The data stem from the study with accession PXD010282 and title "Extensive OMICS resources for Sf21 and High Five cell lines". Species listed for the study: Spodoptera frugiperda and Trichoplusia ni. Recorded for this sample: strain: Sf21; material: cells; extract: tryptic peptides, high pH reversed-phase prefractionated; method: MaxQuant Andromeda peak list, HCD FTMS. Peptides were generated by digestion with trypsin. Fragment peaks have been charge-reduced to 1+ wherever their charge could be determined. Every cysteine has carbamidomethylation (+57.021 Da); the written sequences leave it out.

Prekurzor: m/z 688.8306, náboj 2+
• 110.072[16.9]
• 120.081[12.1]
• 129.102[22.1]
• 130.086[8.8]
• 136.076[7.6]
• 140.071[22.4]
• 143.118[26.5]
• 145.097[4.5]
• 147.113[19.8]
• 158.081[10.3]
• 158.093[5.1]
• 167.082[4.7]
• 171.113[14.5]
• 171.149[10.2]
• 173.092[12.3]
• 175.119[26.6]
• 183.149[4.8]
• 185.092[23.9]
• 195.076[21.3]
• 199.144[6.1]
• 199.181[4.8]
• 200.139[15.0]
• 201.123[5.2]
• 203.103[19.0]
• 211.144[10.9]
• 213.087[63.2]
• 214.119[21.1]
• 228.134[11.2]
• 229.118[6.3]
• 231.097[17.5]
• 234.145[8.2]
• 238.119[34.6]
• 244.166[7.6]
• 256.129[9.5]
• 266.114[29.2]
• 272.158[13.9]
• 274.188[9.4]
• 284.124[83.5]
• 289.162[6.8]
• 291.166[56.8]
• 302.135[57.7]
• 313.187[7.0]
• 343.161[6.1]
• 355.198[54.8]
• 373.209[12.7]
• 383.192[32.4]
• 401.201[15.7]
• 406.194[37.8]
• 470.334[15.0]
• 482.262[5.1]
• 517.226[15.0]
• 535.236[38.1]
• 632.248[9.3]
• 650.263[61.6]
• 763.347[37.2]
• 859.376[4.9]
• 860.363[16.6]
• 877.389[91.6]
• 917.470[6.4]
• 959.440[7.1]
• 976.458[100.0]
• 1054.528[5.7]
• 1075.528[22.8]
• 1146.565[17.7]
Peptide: ETAVVNIDEDGSK
Confidence: 99%
Elemental formula: C56H93N15O25 | Calculated monoisotopic mass: 1375.6467 Da | Explained intensity: 74% | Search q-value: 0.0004 | Neutral mass: 1375.647 Da
Peak assignments:
mz,ion
129.10,y1-H2O
130.09,y1-NH3
143.12,AV-CO internal
145.10,TA-CO internal
147.11,y1
171.11,AV internal
171.15,VV-CO internal
173.09,TA internal
199.14,VV internal
200.14,NI-CO internal
201.12,ID-CO internal
203.10,a2
213.09,b2-H2O
214.12,VN internal
228.13,NI internal
229.12,ID internal
231.10,b2
234.15,y2
284.12,b3-H2O
291.17,y3
302.14,b3
313.19,VVN internal
343.16,NID internal
373.21,a4
383.19,b4-H2O
401.20,b4
406.19,y4
482.26,b5-H2O
517.23,y5-H2O
535.24,y5
632.25,y6-H2O
650.26,y6
763.35,y7
859.38,y8-H2O
860.36,y8-NH3
877.39,y8
959.44,y9-NH3
976.46,y9
1075.53,y10
1146.57,y11